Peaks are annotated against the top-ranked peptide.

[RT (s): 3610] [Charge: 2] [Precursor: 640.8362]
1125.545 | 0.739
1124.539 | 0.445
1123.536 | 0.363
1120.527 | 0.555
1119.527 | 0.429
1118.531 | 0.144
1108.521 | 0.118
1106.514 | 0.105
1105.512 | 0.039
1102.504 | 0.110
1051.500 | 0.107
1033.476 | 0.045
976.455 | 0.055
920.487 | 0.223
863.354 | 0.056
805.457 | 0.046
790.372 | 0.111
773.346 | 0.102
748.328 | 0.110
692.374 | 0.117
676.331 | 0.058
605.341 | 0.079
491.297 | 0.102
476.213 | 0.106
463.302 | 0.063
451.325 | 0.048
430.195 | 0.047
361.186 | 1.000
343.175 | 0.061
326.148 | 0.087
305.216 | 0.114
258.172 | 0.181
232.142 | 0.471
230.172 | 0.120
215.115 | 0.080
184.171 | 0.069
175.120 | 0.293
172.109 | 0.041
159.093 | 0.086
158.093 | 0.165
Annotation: 175.120 -> y1 +R, 232.142 -> y2 +G, 361.186 -> y3 +E, 476.213 -> y4 +D, 676.331 -> y6 +SL, 790.372 -> y7 +N, 491.297 -> b1 +(+304.21)-W, 605.341 -> b2 +N, 692.374 -> b3 +S, 805.457 -> b4 +L, 920.487 -> b5 +D, 158.093 -> y1-17, 215.115 -> y2-17, 343.175 -> y3-18, 773.346 -> y7-17, 463.302 -> a1, 430.195 -> internal-NSLD, 159.093 -> immonium W, 305.216 -> tag ion
Candidate sequences:
  (+304.21)-WNSLDEGR: 99%
Formula: C49[13C]7H86N14[15N]2O18 | Monoisotopic mass: 1279.6482 Da | Bonds covered: 7 of 7 | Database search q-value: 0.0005 | Protein match: Roquin-2 (Rc3h2, P0C090) | Position in protein: 1013-1020 | Taxon: Mus musculus | Measured neutral mass: 1279.658 Da

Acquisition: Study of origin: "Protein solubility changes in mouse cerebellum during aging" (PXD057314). Sample organism: Mus musculus. Digest: trypsin. How were the spectra acquired? On Orbitrap Exploris 480, using HCD.